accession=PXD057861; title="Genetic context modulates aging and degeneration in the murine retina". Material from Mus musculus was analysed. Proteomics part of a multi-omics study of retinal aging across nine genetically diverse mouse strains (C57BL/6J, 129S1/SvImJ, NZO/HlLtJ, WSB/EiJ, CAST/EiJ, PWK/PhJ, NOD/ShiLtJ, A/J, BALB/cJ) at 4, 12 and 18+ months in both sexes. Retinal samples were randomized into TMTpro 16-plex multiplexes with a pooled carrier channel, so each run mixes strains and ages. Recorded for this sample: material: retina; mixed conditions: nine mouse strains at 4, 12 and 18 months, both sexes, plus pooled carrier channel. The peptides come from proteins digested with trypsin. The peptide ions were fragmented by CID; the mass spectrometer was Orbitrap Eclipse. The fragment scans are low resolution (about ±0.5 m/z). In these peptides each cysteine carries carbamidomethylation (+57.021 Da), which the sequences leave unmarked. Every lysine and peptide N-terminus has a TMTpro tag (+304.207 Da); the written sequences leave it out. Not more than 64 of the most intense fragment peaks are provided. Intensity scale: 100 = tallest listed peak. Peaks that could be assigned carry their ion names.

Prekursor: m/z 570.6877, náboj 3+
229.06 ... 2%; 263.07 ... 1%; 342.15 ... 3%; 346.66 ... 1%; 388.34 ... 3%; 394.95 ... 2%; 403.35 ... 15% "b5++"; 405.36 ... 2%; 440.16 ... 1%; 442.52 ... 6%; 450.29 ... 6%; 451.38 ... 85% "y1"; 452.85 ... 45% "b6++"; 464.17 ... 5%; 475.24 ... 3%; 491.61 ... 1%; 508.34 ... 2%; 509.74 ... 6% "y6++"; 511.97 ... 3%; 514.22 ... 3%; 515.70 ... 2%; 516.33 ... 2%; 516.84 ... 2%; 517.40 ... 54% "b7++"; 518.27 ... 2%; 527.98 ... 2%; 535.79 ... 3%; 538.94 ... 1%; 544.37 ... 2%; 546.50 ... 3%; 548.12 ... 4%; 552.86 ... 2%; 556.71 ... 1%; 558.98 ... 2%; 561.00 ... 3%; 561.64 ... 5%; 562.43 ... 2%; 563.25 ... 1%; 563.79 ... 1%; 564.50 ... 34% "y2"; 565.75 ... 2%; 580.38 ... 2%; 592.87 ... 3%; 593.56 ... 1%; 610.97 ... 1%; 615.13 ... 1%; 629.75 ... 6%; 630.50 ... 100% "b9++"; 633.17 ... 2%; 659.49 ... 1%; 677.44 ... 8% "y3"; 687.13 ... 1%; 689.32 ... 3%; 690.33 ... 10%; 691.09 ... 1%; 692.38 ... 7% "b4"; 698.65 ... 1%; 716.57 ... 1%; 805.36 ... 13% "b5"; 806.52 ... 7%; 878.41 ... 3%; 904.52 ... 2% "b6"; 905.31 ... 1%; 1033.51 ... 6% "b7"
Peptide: ACGVIVELIK
Conf.: very high, 99%
Monoisotopic mass: 1709.0407 Da | Matched intensity: 74% | Backbone bonds with an ion: 6 of 9 | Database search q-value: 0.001 | Protein match: RuvB-like 1 (Ruvbl1, P60122) | Observed mass: 1709.041 Da | Termini: one end was not made by the enzyme